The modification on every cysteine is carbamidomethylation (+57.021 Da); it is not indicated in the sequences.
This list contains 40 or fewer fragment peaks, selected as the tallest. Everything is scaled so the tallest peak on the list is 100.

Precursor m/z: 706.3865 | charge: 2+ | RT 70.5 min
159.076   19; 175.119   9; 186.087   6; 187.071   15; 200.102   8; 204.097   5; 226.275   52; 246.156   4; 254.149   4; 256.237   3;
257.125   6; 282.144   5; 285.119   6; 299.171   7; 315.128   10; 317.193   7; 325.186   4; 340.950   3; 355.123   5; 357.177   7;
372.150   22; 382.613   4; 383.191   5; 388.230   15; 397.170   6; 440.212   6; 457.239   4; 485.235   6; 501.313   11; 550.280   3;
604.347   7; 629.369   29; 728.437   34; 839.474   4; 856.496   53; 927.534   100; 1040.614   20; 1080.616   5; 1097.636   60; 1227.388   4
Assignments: [(159.076, "a2+"), (175.119, "y1+"), (186.087, "int QG"), (187.071, "b2+"), (200.102, "int AQ"), (246.156, "y2+"), (257.125, "int AQG"), (299.171, "int QGL"), (315.128, "b3+"), (317.193, "y3+"), (355.123, "b4-NH3+"), (372.150, "b4+"), (388.230, "y4+"), (457.239, "a5+"), (485.235, "b5+"), (501.313, "y5+"), (629.369, "y6+"), (728.437, "y7+"), (839.474, "y8-NH3+"), (856.496, "y8+"), (927.534, "y9+"), (1040.614, "y10+"), (1080.616, "y11-NH3+"), (1097.636, "y11+")]
Match: DAQGLAQVQLAAAR
Match probability: 0.99
PTMs: none
Precursor mass error: +0.4 ppm
Bond coverage: 12 of 13
Observed mass: 1410.758 Da
Stretches of unproven order: D1-A2

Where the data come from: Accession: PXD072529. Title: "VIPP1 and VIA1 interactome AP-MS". Species listed for the study: Synechocystis sp. PCC 6803 and Chlamydomonas reinhardtii. Sample conditions: extract: co-immunoprecipitation eluate, in-gel trypsin digest. The peptides come from proteins digested with trypsin. Fragmented by HCD.